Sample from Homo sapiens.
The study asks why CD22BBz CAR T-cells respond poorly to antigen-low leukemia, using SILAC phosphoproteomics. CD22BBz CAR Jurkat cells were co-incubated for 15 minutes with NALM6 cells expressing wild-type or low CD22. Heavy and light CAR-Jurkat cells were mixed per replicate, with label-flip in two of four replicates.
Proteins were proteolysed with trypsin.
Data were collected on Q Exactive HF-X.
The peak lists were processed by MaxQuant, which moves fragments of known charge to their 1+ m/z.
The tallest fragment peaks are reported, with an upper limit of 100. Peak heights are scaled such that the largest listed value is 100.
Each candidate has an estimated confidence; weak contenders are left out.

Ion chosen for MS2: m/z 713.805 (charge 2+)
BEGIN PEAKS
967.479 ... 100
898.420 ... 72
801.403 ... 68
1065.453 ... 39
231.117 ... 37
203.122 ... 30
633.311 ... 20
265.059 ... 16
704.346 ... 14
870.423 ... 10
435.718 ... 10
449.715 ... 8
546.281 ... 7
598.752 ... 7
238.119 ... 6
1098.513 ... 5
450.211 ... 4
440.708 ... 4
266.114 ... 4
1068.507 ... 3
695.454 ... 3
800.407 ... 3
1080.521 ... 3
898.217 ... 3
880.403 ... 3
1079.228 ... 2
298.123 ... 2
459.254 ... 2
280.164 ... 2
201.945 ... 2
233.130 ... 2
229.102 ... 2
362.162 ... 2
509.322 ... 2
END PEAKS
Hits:
1. VMMPS(ph)PASSMFR(+6) 99%
PTMs: phosphorylation on S5 and a heavy SILAC label on R12
Chemical formula: C51[13C]6H94N15O19PS3
Calculated monoisotopic mass: 1425.5951 Da
Share of listed intensity explained: 74%
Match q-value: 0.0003
Protein: YY1-associated protein 1 (YY1AP1, Q9H869)
Protein's organism: Homo sapiens
Residues whose order the peaks leave open: V1-M2, P4-S5, M10-R12
Fragment matches: 203.122 -> a2, 229.102 -> int. MP, 231.117 -> b2, 265.059 -> int. PS(ph), 362.162 -> b3, 435.718 -> y8-H3PO4^2, 459.254 -> y3, 546.281 -> y4, 598.752 -> y10^2, 633.311 -> y5, 704.346 -> y6, 801.403 -> y7, 870.423 -> y8-H3PO4, 967.479 -> y9-H3PO4, 1065.453 -> y9, 1098.513 -> y10-H3PO4